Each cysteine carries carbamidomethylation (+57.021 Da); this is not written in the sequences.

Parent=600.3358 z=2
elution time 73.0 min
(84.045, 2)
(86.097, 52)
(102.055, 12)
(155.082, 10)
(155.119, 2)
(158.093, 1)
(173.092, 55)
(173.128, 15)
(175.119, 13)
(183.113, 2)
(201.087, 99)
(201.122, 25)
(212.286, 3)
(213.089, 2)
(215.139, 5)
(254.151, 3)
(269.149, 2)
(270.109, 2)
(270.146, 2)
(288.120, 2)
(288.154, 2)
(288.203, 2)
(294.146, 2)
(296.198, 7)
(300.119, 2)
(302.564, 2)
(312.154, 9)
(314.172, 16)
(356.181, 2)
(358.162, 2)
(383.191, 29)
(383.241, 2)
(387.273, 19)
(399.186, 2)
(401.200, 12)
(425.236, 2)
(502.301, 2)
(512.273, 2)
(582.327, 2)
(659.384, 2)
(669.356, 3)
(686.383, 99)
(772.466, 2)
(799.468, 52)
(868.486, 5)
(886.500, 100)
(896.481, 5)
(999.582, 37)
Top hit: AELSISPDVIR
Chance of being right: 0.99
PTMs: none; Chemical formula: C52H90N14O18; Monoisotopic mass: 1198.6558 Da; Share of listed intensity explained: 92%; Bond coverage: 8 of 10; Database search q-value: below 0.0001; Protein match: F0F1 ATP synthase subunit alpha (atpA, A0ACD4B1R8); Order taken from the database: A1-E2, S6-P7
Annotated peaks:
y8 886.500
y6 686.383
b2 201.087
a2 173.092
y7 799.468
imm(L/I) 86.097
y9 999.582
b4-H2O 383.191
internal-LS 201.122
y3 387.273
b3 314.172
internal-LS-CO 173.128
y1 175.119
imm(E) 102.055
b4 401.200
internal-PDV 312.154
y8-H2O 868.486
y6-NH3 669.356
y2 288.203
imm(E-H2O) 84.045
y4 502.301
internal-LS-H2O 183.113
internal-SIS 288.154
internal-SPDV 399.186
internal-PD 213.089
internal-SPD 300.119
internal-SIS-H2O 270.146
y5-NH3 582.327
y1-NH3 158.093

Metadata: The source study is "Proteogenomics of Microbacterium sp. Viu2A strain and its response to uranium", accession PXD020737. Sample from Microbacterium sp. Recorded for this sample: strain: Viu2A. Enzymatic digestion was performed using trypsin. Acquisition was done on Q Exactive HF.